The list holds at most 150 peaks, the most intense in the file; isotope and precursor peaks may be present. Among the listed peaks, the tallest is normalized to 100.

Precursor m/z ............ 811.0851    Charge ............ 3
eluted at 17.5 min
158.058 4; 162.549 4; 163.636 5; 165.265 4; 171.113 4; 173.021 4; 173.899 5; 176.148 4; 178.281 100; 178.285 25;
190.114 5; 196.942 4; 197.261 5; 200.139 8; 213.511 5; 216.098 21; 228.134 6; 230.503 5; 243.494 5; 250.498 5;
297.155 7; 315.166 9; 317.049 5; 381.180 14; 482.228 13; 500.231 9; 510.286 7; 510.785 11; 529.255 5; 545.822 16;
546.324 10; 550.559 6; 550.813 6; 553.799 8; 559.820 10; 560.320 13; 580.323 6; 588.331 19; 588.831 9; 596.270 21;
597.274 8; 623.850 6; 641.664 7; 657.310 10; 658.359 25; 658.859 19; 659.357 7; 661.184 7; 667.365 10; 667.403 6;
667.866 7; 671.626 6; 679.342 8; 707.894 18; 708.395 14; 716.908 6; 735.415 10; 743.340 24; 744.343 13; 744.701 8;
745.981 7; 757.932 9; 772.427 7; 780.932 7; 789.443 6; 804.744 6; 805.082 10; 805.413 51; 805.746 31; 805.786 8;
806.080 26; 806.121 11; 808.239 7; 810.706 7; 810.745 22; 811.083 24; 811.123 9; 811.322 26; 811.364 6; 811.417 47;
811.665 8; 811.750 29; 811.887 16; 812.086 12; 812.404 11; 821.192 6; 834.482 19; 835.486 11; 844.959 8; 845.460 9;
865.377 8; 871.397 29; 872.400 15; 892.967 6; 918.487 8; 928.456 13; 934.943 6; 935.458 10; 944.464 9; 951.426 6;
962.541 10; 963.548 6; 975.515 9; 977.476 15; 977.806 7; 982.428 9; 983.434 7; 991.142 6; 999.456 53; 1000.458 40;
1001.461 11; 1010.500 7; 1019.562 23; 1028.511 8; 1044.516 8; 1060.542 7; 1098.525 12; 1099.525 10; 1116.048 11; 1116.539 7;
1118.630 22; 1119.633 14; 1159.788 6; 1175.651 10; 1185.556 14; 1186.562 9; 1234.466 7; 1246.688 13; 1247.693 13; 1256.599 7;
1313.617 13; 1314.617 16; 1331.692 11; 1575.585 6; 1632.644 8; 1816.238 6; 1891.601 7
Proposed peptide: LNTVVHAVQGVGASVQQFNTSM[+15.9949]K
Confidence: firm
Competing matches: nothing close
Mods: oxidation on M22; Elemental formula: C104H171N31O34S; Calculated monoisotopic mass: 2430.2325 Da; Matched intensity: 57%; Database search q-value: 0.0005; Protein match: UPF0478 protein YtxG (ytxG, P40779); Location: 76-98; Observed mass: 2430.233 Da; Stretches of unproven order: L1-N2, T3-A7, S21-K23
Peak labels:
- 171.113: internal AV
- 200.139: a2
- 216.098: internal NT
- 228.134: b2
- 297.155: internal NTV-H2O
- 315.166: internal NTV
- 381.180: y3
- 482.228: y4
- 500.231: y8^2+
- 510.286: b10^2+
- 550.813: b11-H2O^2+
- 559.820: b11^2+
- 560.320: b11^2+ isotope
- 588.331: b12^2+
- 588.831: b12^2+ isotope
- 596.270: y5
- 597.274: y5 isotope
- 623.850: b13^2+
- 657.310: y12^2+
- 658.359: b14-H2O^2+
- 658.859: b14-H2O^2+ isotope
- 659.357: b14-H2O^2+ 2nd isotope
- 667.365: b14^2+
- 667.866: b14^2+ isotope
- 679.342: y6-CH4SO
- 707.894: b15-H2O^2+
- 708.395: b15-H2O^2+ isotope
- 735.415: b7
- 743.340: y6
- 744.343: y6 isotope
- 780.932: b16^2+
- 805.082: precursor-H2O^3+
- 805.413: precursor-NH3^3+
- 805.746: precursor-NH3^3+ isotope
- 806.080: precursor-NH3^3+ 2nd isotope
- 811.083: precursor^3+
- 834.482: b8
- 835.486: b8 isotope
- 844.959: b17^2+
- 845.460: b17^2+ isotope
- 871.397: y7
- 872.400: y7 isotope
- 918.487: b18^2+
- 935.458: y8-CH4SO
- 962.541: b9
- 963.548: b9 isotope
- 975.515: b19^2+
- 982.428: y8-NH3
- 983.434: y8-NH3 isotope
- 999.456: y8
- 1000.458: y8 isotope
- 1001.461: y8 2nd isotope
- 1019.562: b10
- 1060.542: b21-H2O^2+
- 1098.525: y9
- 1099.525: y9 isotope
- 1118.630: b11
- 1119.633: b11 isotope
- 1175.651: b12
- 1185.556: y10
- 1186.562: y10 isotope
- 1246.688: b13
- 1247.693: b13 isotope
- 1256.599: y11
- 1313.617: y12
- 1314.617: y12 isotope

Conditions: The specimen is from Bacillus subtilis subsp. subtilis str. 168. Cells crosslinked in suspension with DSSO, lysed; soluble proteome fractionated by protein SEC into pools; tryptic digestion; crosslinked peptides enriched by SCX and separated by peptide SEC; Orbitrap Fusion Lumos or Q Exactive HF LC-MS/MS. Sample details: strain: 168; material: cells, soluble proteome; treatment: in-cell crosslinking with DSSO; extract: crosslinked peptides enriched by cation exchange and size exclusion chromatography. enzyme=trypsin. Measurements were performed with Orbitrap Fusion Lumos as the instrument.